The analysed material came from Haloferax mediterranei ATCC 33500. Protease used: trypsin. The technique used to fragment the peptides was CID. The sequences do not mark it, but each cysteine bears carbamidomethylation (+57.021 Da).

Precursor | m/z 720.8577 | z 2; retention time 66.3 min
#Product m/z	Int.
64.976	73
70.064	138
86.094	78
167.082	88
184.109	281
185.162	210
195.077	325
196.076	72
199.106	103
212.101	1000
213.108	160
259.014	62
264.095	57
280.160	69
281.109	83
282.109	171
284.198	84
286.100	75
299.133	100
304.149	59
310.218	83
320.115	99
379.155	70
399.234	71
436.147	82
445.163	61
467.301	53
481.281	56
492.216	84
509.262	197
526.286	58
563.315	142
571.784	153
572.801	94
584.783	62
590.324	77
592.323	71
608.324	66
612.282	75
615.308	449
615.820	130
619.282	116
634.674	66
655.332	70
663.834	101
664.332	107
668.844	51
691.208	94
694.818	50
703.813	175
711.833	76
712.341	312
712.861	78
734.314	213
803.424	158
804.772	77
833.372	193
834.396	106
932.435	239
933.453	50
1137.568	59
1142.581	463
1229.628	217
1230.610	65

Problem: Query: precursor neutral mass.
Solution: 1439.701 Da, found by subtracting 1.00728 from the m/z and multiplying the difference by 2.

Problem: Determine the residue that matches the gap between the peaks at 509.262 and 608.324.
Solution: With a residue mass of 99.068, valine (V) matches the gap of 99.062.

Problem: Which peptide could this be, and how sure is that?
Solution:
  NPSPIVVDWEER 99%

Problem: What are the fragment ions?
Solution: 619.282 -> y4 | 734.314 -> y5 +D | 833.372 -> y6 +V | 932.435 -> y7 +V | 1142.581 -> y9 +PI | 571.784 -> y9^2 | 1229.628 -> y10 +S | 615.308 -> y10^2 | 663.834 -> y11^2 +P | 212.101 -> b2 +NP | 299.133 -> b3 +S | 509.262 -> b5 +PI | 608.324 -> b6 +V | 1137.568 -> b10 | 655.332 -> y11-NH3^2 | 195.077 -> b2-NH3 | 282.109 -> b3-NH3 | 379.155 -> b4-NH3 | 590.324 -> b6-H2O | 184.109 -> a2 | 712.341 -> prec-NH3^2 | 70.064 -> imm(P) | 86.094 -> imm(L/I) | 664.332 -> y11^2 isotope

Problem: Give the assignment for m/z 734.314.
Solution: The peak at m/z 734.314 is the ion y5, which here means the last 5 residues (DWEER), charge 1+.

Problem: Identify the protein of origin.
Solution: dolichyl-phosphooligosaccharide-protein glycotransferase (stt3, I3R4Y8), residues 772 to 783.

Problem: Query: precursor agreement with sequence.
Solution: The theoretical value, m/z 720.8595, yields a relative error of -2.5 ppm.